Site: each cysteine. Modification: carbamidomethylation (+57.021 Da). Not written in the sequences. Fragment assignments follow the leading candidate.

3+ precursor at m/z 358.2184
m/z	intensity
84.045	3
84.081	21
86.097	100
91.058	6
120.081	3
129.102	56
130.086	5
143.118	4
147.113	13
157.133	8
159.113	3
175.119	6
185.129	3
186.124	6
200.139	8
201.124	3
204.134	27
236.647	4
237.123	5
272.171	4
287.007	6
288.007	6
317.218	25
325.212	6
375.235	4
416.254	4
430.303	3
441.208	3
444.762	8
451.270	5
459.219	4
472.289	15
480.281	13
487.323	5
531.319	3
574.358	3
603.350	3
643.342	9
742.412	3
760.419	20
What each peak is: 147.113 y1 | 204.134 y2 | 317.218 y3 | 159.113 y3++ | 430.303 y4 | 487.323 y5 | 574.358 y6 | 760.419 y8 | 444.762 y9++ | 480.281 y10++ | 185.129 b2 | 643.342 b7 | 129.102 y1-H2O | 130.086 y1-NH3 | 186.124 y2-H2O | 742.412 y8-H2O | 157.133 a2 | 200.139 int AK | 84.045 imm(E-H2O) | 84.081 imm(K-NH3) | 86.097 imm(L/I)
Plausible peptides:
1) LAKGESGILGK - confident, 99%
Modifications: none
Formula: C47H85N13O15
Intensity explained: 78%
Bonds covered: 9 of 10
From protein: U4/U6 small nuclear ribonucleoprotein Prp4 (PRPF4, O43172)
Protein's organism: Homo sapiens

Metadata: Derived from Homo sapiens. The sample: strain: HEK293T; material: cells. The digestion used trypsin. How were the ions fragmented? By HCD.